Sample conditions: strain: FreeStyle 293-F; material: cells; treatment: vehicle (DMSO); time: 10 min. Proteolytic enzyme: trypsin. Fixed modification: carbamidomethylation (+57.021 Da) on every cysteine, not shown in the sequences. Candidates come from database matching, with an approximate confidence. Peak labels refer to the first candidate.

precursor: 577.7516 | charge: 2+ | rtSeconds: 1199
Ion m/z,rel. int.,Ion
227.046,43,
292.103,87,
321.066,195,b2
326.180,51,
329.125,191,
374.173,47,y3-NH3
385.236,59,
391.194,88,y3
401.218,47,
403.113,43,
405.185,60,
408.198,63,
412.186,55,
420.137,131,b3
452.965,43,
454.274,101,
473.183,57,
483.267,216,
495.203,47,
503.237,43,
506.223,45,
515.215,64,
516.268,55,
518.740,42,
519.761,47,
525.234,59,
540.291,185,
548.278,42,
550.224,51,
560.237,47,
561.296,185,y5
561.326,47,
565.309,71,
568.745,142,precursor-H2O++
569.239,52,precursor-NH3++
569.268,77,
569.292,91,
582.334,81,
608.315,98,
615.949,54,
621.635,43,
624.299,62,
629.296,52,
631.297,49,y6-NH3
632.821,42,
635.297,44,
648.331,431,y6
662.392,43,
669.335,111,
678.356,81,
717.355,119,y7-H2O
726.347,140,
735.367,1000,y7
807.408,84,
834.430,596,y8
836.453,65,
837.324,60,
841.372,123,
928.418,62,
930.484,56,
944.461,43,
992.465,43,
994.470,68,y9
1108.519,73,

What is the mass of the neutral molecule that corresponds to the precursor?
A neutral mass of 1153.489 Da follows from (m/z − 1.00728) × 2.

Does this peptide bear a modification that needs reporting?
None.

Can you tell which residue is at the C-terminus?
R, arginine.

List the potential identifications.
CCVSSGISER
Match confidence: 0.99